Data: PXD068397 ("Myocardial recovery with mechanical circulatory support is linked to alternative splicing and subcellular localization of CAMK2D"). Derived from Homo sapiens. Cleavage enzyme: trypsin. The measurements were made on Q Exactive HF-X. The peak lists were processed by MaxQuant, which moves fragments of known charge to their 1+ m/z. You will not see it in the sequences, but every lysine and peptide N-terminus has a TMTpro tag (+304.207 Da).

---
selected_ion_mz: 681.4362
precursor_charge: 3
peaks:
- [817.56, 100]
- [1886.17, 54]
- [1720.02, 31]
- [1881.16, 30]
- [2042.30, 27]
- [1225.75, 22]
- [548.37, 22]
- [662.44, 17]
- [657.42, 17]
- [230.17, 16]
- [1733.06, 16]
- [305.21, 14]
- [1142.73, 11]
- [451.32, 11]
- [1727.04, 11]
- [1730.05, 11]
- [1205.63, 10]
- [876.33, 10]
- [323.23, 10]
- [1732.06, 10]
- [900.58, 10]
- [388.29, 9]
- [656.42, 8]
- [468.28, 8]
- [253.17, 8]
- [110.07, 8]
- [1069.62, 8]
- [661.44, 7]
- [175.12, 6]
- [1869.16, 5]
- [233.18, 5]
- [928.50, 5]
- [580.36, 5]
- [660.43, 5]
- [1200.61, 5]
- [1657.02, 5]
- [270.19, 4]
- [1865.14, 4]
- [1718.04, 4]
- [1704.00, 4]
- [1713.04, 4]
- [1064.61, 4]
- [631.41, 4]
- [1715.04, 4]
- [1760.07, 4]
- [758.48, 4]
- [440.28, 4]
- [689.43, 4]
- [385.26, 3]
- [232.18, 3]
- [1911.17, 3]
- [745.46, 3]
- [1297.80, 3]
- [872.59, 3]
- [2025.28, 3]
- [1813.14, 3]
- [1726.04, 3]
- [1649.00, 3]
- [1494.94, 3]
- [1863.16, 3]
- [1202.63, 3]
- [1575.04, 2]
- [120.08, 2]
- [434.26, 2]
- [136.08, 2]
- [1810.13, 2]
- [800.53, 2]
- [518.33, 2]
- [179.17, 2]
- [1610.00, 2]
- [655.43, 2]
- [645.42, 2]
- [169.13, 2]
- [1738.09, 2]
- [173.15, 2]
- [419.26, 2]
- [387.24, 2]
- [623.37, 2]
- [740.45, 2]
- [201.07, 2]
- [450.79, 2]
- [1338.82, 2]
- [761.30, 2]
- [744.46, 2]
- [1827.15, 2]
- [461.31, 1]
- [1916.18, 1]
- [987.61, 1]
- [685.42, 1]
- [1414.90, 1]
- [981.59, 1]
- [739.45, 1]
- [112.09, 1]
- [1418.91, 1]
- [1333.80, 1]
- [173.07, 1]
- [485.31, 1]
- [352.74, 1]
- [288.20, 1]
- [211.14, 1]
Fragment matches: {"y1": 451.32, "y2": 548.37, "y3++": 352.74, "y4": 817.56, "y7": 1142.73, "y8": 1575.04, "b1": 468.28, "b2": 900.58, "b2++": 450.79, "b5": 1225.75, "b6": 1338.82, "b7": 1494.94, "y4-NH3": 800.53, "b7-NH3++": 739.45, "a1": 440.28, "a2": 872.59, "precursor": 2042.30, "internal KPLD": 758.48, "imm(R-NH3)": 112.09, "imm(Y)": 136.08, "cleaved tag": 305.21}
Possible identities: {"YKPLDLRPK": "99%"}
Mods: only the fixed ones; Chemical formula: C77[13C]21H163N17[15N]6O22; Monoisotopic mass: 2041.2870 Da; Mass error: -0.1 ppm; Protein match: Large ribosomal subunit protein uL29 (RPL35, P42766); Residues: 78-86; Precursor neutral mass: 2041.287 Da; Order taken from the database: P3-D5